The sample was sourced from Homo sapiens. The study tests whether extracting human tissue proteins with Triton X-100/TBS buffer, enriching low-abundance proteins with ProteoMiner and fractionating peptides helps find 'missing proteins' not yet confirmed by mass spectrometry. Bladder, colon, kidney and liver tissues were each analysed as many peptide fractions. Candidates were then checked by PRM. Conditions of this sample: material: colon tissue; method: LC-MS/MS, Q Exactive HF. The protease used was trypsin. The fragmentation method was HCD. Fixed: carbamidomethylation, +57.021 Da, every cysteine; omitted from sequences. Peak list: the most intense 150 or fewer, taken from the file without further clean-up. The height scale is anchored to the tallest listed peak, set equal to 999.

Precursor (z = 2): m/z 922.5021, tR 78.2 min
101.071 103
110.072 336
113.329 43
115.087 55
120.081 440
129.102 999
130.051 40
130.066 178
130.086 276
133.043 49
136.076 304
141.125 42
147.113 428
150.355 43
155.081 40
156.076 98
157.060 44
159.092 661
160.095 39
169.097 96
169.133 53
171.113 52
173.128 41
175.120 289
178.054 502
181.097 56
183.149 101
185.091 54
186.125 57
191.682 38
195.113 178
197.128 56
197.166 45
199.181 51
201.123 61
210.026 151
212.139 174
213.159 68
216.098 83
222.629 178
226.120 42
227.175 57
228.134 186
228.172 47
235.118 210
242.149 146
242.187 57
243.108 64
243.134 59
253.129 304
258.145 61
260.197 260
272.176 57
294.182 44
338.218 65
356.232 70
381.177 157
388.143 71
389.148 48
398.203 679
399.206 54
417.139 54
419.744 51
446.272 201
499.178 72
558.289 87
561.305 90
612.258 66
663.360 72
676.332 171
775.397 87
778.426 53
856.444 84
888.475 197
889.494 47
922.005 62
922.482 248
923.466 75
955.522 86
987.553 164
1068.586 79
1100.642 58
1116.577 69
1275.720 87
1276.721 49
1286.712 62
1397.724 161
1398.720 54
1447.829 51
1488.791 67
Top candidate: KVQSDGQIVLVDDWIK via the M+1 peak
Probability: 0.90
Mods: none | Chemical formula: C83H135N21O26 | Calculated mass: 1841.9887 Da | Cleavages seen: 12 of 15 | Taxon: Homo sapiens | Measured neutral mass: 1842.990 Da (M+1 peak) | Residues the ladder does not order: K1-V2, S4-D5, G6-Q7
Interpreted peaks:
129.102,y(1)-H2O
159.092,imm. W
147.113,y(1)
130.086,y(1)-NH3
260.197,y(2)
446.272,y(3)
888.475,y(7)
676.332,y(5)
987.553,y(8)
1397.724,b(13)
101.071,imm. Q
561.305,y(4)
558.289,b(5)
775.397,y(6)
955.522,b(9)
856.444,b(8)
1068.586,b(10)
356.232,b(3)
338.218,b(3)-H2O
922.005,precursor(2+)
1100.642,y(9)
242.187,y(2)-H2O
1398.720,b(13) isotope
417.139,int DDW
228.172,b(2)
160.095,imm. W isotope